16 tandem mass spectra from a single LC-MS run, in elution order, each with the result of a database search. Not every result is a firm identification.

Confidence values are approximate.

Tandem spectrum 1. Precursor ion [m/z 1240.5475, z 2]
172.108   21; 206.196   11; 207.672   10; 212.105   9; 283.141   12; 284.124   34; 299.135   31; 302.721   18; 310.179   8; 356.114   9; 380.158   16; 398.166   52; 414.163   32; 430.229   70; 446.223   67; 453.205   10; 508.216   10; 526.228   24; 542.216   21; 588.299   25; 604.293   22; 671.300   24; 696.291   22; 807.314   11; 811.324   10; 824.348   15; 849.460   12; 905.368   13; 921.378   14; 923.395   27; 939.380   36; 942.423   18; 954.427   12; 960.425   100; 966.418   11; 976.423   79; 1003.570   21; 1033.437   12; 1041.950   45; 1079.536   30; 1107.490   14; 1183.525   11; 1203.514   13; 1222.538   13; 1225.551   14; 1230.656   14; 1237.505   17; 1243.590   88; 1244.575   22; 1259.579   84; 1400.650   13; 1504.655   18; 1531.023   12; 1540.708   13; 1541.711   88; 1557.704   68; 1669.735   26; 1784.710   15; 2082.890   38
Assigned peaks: 446.223 y4; 604.293 y6; 976.423 y10; 1243.590 y13; 1541.711 y16; 1669.735 y18; 2082.890 y22; 1041.950 y22^2; 1183.525 y25^2; 212.105 b3; 398.166 b5; 696.291 b8; 811.324 b9; 939.380 b11; 1237.505 b14; 1504.655 b17; 1225.551 y13-H2O; 1033.437 y22-NH3^2; 1203.514 y26-NH3^2; 380.158 b5-H2O; 921.378 b11-H2O; 283.141 int GQP; 284.124 int PGE; 299.135 int P[Oxidation]GQ; 414.163 int P[Oxidation]GQD; 453.205 int P[Oxidation]GQPG; 542.216 int P[Oxidation]GQDGA
Sequence: GGPGEP[Oxidation]GQDGAP[Oxidation]GQPGLP[Oxidation]GSDGTP[Oxidation]GEK (prob. 15%); GGPGEP[Oxidation]GQDGAP[Oxidation]GQP[Oxidation]GLPGSDGTP[Oxidation]GEK (prob. 10%); GGPGEP[Oxidation]GQDGAP[Oxidation]GQP[Oxidation]GLP[Oxidation]GSDGTPGEK (prob. 10%); something else (prob. 65%)

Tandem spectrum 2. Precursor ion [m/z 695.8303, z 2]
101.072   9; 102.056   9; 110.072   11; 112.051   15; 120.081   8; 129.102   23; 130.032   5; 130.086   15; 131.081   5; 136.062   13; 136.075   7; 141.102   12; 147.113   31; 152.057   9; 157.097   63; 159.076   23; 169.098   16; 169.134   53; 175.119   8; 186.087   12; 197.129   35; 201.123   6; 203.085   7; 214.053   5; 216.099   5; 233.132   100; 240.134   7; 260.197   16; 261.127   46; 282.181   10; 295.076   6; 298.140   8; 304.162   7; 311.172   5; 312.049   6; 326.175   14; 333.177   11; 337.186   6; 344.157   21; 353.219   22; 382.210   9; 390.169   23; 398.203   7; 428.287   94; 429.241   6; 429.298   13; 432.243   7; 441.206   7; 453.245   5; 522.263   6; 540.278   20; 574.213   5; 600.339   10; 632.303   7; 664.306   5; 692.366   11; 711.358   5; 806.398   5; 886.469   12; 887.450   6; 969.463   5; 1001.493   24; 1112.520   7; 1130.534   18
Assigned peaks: 147.113 y1; 260.197 y2; 428.287 y4; 600.339 y6; 886.469 y9; 1001.493 y10; 1130.534 y11; 261.127 b2; 390.169 b3; 129.102 y1-H2O; 130.086 y1-NH3; 1112.520 y11-H2O; 197.129 b2-CH4SO; 233.132 a2; 282.181 int PAL; 344.157 int GTQG; 101.072 Imm-Q; 102.056 Imm-E
Sequence: M[Oxidation]LEN[Deamidated]GTQGDPALK (prob. 90%); M[Oxidation]LENGTQ[Deamidated]GDPALK (prob. 5%)
Mass error: +1.0 ppm

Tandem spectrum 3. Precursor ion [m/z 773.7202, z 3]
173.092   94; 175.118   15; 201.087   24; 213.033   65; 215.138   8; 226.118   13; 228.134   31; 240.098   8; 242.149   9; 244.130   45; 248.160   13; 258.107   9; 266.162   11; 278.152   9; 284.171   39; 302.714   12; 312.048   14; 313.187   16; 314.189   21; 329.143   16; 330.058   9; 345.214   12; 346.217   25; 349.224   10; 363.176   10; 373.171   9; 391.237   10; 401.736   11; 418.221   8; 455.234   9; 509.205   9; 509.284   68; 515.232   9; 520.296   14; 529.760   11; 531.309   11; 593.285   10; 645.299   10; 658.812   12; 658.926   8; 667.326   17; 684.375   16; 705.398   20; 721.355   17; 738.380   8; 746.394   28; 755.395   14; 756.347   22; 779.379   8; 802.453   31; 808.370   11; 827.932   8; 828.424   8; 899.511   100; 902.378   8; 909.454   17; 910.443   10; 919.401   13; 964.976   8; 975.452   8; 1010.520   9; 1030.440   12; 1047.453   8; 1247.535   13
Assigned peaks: 284.171 y2; 509.284 y4; 705.398 y6; 802.453 y7; 401.736 y7^2; 899.511 y8; 746.394 y13^2; 827.932 y14^2; 909.454 y15^2; 173.092 b2; 244.130 b3; 373.171 b4; 266.162 y2-H2O; 964.976 y16-NH3^2; 226.118 b3-H2O; 201.087 int AE; 240.098 int EQ-H2O; 258.107 int EQ; 329.143 int AEQ; 363.176 int HQP; 391.237 int PPPV
Sequence: TAAEQYYAQQHQPPPVPQHK at M+1 (prob. 99%)
Taxon: Caenorhabditis elegans

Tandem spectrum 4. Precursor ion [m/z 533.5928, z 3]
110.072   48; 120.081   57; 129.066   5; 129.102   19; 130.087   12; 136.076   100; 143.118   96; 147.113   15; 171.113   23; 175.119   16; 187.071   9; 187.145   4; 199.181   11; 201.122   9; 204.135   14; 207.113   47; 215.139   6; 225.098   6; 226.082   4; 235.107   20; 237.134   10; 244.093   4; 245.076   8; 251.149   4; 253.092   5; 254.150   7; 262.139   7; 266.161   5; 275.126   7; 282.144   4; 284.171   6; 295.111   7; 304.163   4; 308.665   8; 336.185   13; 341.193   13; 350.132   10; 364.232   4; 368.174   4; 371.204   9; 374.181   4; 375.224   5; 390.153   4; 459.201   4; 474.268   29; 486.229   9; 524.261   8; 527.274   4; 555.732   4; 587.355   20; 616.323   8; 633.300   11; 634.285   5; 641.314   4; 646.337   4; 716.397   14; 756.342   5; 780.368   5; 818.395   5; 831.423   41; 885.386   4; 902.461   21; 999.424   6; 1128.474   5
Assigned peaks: 147.113 y1; 284.171 y2; 371.204 y3; 486.229 y4; 633.300 y5; 780.368 y6; 364.232 b3; 251.149 b4^2; 616.323 b5; 308.665 b5^2; 374.181 b6^2; 818.395 b7; 129.102 y1-H2O; 130.087 y1-NH3; 266.161 y2-H2O; 235.107 y4-NH3^2; 199.181 a2; 350.132 int FDS; 390.153 int HHD; 110.072 Imm-H; 120.081 Imm-F
Sequence: LLHHDMAFFDSHK at M+1 (prob. 99%)
Taxon: Caenorhabditis elegans

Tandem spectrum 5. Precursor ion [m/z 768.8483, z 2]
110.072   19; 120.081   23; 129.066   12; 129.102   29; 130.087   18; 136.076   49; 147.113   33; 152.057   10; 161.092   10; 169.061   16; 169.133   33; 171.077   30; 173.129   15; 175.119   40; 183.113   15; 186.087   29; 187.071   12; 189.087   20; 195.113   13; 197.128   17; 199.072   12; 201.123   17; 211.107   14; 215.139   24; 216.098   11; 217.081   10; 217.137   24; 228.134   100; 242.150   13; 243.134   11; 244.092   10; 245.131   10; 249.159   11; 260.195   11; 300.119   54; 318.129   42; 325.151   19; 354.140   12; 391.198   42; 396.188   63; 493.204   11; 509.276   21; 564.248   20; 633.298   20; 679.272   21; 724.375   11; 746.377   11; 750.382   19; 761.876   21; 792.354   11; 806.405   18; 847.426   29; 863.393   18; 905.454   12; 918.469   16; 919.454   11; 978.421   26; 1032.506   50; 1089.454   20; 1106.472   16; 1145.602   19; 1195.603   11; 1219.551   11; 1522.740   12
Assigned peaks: 147.113 y1; 493.204 y4; 564.248 y5; 679.272 y6; 792.354 y7; 863.393 y8; 978.421 y9; 1106.472 y10; 1219.551 y11; 189.087 b2; 318.129 b3; 129.102 y1-H2O; 130.087 y1-NH3; 201.123 y2-NH3; 1089.454 y10-NH3; 171.077 b2-H2O; 300.119 b3-H2O; 161.092 a2
Sequence: TSEIQDALDAC[Carbamidomethyl]N[Deamidated]AK (prob. 95%)
Mass error: +3.1 ppm | Taxon: Caenorhabditis elegans

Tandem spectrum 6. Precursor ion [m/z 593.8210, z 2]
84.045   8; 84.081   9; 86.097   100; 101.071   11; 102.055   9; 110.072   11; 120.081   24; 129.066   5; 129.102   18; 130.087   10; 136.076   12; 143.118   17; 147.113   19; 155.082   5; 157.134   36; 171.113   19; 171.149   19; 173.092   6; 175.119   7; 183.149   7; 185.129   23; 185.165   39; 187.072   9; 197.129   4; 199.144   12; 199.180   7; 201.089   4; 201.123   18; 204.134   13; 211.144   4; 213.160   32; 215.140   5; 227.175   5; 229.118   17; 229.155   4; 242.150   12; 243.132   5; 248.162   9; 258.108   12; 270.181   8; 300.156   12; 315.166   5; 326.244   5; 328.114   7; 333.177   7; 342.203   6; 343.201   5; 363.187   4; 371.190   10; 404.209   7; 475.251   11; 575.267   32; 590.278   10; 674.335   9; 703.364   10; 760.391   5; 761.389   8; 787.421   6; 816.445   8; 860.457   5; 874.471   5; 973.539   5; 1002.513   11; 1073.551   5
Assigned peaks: 147.113 y1; 248.162 y2; 363.187 y3; 575.267 y5; 674.335 y6; 787.421 y7; 171.113 b2; 270.181 b3; 129.102 y1-H2O; 130.087 y1-NH3; 143.118 a2; 328.114 int PDD; 342.203 int LVE; 84.045 Imm-E-H2O; 84.081 Imm-K-NH3; 86.097 Imm-L/I; 102.055 Imm-E
Sequence: GLVEIVPDDTK at M+1 (prob. 90%)
Taxon: Caenorhabditis elegans

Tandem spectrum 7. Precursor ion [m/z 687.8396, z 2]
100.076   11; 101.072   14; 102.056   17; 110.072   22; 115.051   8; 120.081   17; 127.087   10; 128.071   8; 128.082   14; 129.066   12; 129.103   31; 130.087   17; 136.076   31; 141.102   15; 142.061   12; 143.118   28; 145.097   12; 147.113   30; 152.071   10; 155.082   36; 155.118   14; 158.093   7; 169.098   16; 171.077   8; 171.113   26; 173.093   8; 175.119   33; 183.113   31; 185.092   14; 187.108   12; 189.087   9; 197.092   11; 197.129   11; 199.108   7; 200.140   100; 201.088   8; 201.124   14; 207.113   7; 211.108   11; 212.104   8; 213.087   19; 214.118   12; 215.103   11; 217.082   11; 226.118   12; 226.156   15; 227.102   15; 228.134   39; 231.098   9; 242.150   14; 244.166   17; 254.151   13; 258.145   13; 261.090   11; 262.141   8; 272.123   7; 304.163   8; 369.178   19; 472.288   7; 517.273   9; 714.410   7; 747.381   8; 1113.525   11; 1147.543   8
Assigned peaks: no assignments
Sequence: unidentified

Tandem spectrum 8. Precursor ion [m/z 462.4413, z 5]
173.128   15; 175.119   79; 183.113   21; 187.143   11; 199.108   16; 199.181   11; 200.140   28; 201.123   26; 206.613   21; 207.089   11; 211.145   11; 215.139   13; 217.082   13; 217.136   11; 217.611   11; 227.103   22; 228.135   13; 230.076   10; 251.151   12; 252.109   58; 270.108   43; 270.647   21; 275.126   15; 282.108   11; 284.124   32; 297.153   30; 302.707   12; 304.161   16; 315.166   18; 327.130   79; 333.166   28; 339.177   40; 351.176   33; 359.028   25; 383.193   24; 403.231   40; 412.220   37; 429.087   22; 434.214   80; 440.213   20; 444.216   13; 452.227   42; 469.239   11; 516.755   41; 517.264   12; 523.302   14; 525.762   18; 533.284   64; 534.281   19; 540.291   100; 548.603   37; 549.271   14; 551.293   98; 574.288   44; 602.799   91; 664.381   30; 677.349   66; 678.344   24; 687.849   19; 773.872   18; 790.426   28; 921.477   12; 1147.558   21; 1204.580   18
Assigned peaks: 175.119 y1; 304.161 y2; 403.231 y3; 540.291 y4; 270.647 y4^2; 677.349 y5; 339.177 y5^2; 790.426 y6; 921.477 y7; 525.762 y8^2; 1147.558 y9; 574.288 y9^2; 383.193 y9^3; 1204.580 y10; 602.799 y10^2; 687.849 y12^2; 773.872 y14^2; 548.603 y15^3; 252.109 b2; 351.176 b3; 452.227 b4; 551.293 b5; 664.381 b6; 516.755 y8-H2O^2; 333.166 b3-H2O; 434.214 b4-H2O; 217.611 b4-H2O^2; 533.284 b5-H2O; 523.302 a5; 173.128 int VT-CO; 183.113 int VT-H2O; 199.108 int PE-CO; 201.123 int VT; 211.145 int LP; 227.103 int PE; 228.135 int GIG; 230.076 int GDG; 251.151 int LH; 270.108 int PGD; 275.126 int HH; 284.124 int GPE; 297.153 int NVT-H2O; 315.166 int NVT; 327.130 int PGDG; 440.213 int PGDGI
Sequence: HNVTVLPGDGIGPEMLHHVER at M+1 (prob. 99%)
Taxon: Caenorhabditis elegans

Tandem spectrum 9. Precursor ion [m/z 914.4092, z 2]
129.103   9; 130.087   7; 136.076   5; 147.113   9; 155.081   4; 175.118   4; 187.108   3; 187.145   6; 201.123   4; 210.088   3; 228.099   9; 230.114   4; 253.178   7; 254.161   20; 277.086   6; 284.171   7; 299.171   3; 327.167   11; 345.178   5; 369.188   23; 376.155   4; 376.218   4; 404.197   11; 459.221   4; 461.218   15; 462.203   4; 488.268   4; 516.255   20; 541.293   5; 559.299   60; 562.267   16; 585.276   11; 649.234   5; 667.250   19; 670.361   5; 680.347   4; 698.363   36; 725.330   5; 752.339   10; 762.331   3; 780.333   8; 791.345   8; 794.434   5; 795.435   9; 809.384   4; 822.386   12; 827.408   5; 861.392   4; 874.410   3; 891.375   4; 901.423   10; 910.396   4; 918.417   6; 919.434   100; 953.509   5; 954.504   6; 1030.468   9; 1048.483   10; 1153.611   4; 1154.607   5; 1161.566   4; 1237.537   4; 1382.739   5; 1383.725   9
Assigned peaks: no assignments
Sequence: unidentified

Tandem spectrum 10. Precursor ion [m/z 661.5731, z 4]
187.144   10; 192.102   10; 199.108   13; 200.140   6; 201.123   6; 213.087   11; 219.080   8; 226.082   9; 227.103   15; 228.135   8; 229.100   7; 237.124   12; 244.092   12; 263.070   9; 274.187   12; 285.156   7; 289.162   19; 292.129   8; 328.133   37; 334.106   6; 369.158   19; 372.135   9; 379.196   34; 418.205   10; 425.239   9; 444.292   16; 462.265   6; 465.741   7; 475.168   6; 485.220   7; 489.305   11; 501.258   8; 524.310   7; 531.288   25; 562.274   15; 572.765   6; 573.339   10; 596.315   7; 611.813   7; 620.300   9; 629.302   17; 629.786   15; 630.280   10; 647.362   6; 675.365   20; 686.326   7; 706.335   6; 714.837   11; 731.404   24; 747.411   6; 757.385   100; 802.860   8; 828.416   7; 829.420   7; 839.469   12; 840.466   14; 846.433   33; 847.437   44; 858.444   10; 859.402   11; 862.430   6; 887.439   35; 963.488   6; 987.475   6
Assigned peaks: 289.162 y2; 418.205 y3; 531.288 y4; 757.385 y6; 379.196 y6^2; 987.475 y8; 292.129 b2; 562.274 b4; 675.365 b5; 887.439 b7; 572.765 b9^2; 629.786 b10^2; 686.326 b11^2; 714.837 b12^2; 647.362 a5; 285.156 int NIG; 372.135 int PC[Carbamidomethyl]N; 485.220 int PC[Carbamidomethyl]NI
Sequence: YQNRIPDPC[Carbamidomethyl]NIGLNETPEIENR at M+1 (prob. 98%)
Taxon: Caenorhabditis elegans

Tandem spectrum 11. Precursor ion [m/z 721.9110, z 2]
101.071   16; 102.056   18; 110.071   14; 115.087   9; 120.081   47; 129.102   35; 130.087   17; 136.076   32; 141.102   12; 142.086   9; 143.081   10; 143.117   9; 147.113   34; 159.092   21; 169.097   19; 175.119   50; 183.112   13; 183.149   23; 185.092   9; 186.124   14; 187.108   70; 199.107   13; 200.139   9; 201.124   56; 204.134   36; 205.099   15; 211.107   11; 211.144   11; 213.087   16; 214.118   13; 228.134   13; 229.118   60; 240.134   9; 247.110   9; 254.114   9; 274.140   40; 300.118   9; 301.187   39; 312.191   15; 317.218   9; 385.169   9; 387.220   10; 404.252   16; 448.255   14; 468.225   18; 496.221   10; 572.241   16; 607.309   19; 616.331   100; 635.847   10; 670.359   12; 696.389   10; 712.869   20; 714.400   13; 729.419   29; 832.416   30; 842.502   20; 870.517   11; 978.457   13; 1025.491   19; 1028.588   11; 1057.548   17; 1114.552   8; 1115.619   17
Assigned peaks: 147.113 y1; 204.134 y2; 317.218 y3; 404.252 y4; 616.331 y6; 729.419 y7; 842.502 y8; 1028.588 y9; 1115.619 y10; 229.118 b2; 714.400 b6; 129.102 y1-H2O; 130.087 y1-NH3; 186.124 y2-H2O; 187.108 y2-NH3; 387.220 y4-NH3; 211.107 b2-H2O; 696.389 b6-H2O; 102.056 a1; 201.124 a2; 183.149 int IP-CO; 185.092 int PD-CO; 211.144 int IP; 213.087 int PD; 274.140 int SK[Carboxymethyl]; 300.118 int PDS
Sequence: EVVSK[Carboxymethyl]LIPDSIGK (prob. 75%); something else (prob. 25%)

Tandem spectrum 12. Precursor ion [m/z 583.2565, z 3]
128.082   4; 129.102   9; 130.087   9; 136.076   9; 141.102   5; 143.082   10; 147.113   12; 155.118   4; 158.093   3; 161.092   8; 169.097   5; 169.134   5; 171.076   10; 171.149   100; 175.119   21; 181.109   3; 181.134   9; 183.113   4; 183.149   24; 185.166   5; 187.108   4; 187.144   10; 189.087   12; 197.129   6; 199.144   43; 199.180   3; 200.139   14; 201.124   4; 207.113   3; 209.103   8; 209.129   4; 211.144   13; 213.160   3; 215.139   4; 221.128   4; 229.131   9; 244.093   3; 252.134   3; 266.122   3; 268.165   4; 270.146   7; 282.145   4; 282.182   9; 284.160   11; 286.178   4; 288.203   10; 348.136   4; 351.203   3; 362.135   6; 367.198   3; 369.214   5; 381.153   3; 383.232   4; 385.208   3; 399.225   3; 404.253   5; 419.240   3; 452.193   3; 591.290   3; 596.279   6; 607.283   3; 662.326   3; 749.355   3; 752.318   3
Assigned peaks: 147.113 y1; 404.253 y4; 129.102 y1-H2O; 130.087 y1-NH3; 752.318 y13-NH3^2; 200.139 a2
Sequence: NIQAEEMVEFDSGIK plus a calcium ion in place of two protons (+37.947 Da), site not determined (prob. 35%); something else (prob. 65%)

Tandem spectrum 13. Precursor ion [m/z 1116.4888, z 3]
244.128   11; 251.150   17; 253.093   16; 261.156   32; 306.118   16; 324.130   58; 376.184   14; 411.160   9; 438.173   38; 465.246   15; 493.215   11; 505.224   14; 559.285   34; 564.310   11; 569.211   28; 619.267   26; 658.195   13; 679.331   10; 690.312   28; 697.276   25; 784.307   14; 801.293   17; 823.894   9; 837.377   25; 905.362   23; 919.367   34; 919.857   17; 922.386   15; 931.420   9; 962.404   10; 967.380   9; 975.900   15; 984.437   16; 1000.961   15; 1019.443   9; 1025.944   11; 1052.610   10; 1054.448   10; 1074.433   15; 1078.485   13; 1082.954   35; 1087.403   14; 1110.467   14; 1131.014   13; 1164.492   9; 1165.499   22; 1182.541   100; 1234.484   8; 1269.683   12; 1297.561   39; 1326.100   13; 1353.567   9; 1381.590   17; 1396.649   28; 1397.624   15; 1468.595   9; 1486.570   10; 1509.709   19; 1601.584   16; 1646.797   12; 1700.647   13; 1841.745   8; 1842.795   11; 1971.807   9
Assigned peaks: 261.156 y2; 376.184 y3; 505.224 y4; 619.267 y5; 690.312 y6; 837.377 y7; 984.437 y8; 1182.541 y10; 1297.561 y11; 1396.649 y12; 1509.709 y13; 1646.797 y14; 823.894 y14^2; 324.130 b3; 438.173 b4; 569.211 b5; 697.276 b6; 784.307 b7; 1087.403 b10; 1234.484 b11; 1486.570 b13; 1601.584 b14; 801.293 b14^2; 1700.647 b15; 919.367 b16^2; 975.900 b17^2; 1082.954 b19^2; 244.128 y2-NH3; 1165.499 y10-NH3; 306.118 b3-H2O; 967.380 b17-NH3^2; 1074.433 b19-NH3^2; 1110.467 precursor-NH3^3; 251.150 int HL; 253.093 int HD; 465.246 int DVHL
Sequence: GHENMQSSTDFHDDVHLVDPTFFANEDNK at M+1 (prob. 99%)

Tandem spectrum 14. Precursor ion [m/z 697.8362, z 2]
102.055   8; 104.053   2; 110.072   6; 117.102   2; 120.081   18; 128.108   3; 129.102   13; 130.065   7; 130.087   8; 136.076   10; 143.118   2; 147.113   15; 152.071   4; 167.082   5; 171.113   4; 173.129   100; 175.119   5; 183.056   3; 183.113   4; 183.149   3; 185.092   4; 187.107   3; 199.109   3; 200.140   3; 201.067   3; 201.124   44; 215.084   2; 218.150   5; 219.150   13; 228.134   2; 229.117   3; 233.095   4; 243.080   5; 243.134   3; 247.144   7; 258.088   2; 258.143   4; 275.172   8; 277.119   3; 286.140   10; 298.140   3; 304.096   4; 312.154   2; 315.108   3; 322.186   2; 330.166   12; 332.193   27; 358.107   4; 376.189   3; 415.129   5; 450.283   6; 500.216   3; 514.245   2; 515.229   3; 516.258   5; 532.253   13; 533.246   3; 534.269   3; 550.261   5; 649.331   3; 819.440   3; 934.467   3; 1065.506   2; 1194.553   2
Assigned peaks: 147.113 y1; 218.150 y2; 275.172 y3; 332.193 y4; 550.261 y5; 649.331 y6; 819.440 y8; 934.467 y9; 1065.506 y10; 1194.553 y11; 201.124 b2; 330.166 b3; 129.102 y1-H2O; 130.087 y1-NH3; 200.140 y2-H2O; 258.143 y3-NH3; 183.113 b2-H2O; 312.154 b3-H2O; 173.129 a2; 143.118 int GL-CO; 171.113 int GL; 243.134 int IE; 286.140 int DGL; 304.096 int MDG; 102.055 Imm-E; 104.053 Imm-M
Sequence: SIEMDGLVW[Dioxidation]GGAK (prob. 90%)
Mass error: +2.2 ppm

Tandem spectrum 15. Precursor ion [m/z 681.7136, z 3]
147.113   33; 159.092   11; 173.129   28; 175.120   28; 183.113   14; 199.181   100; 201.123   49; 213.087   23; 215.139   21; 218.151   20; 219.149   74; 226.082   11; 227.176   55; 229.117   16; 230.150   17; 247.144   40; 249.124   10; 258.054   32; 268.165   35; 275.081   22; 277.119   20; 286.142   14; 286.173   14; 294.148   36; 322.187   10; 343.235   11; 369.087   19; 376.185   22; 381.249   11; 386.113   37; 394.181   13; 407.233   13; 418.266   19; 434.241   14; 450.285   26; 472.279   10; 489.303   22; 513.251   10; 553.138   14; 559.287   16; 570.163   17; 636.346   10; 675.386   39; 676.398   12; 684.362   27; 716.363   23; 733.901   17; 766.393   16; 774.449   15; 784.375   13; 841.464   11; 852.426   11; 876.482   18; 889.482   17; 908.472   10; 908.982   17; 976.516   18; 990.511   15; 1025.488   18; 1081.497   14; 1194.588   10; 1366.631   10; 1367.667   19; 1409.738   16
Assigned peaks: 147.113 y1; 294.148 y2; 407.233 y3; 716.363 y12^2; 908.472 y16^2; 227.176 b2; 230.150 y2-CH4SO; 277.119 y2-NH3; 343.235 y3-CH4SO; 472.279 y4-CH4SO; 684.362 y12-CH4SO^2; 876.482 y16-CH4SO^2; 381.249 b4-H2O; 199.181 a2
Sequence: LLATLVPGRDIEEVEIM[Oxidation]K at M+1 (prob. 55%); something else (prob. 45%)

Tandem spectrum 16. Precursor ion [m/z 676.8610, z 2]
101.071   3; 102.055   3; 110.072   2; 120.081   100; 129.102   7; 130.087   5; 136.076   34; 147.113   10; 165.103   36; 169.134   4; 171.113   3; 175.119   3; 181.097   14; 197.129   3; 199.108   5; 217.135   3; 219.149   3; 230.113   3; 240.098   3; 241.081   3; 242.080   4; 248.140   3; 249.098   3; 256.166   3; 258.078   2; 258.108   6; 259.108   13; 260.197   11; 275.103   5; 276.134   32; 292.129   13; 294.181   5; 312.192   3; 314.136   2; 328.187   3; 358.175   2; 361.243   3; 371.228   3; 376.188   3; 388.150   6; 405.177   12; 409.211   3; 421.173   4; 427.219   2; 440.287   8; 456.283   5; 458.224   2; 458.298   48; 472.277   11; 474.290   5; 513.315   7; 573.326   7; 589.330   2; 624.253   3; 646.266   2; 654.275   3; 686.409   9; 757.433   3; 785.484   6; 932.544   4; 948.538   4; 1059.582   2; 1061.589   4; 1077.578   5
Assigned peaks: no assignments
Sequence: no reliable match

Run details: Organisms in this study: Caenorhabditis elegans and Homo sapiens. Protease for the digest: trypsin. Fragmentation by HCD; spectra measured on Q Exactive HF.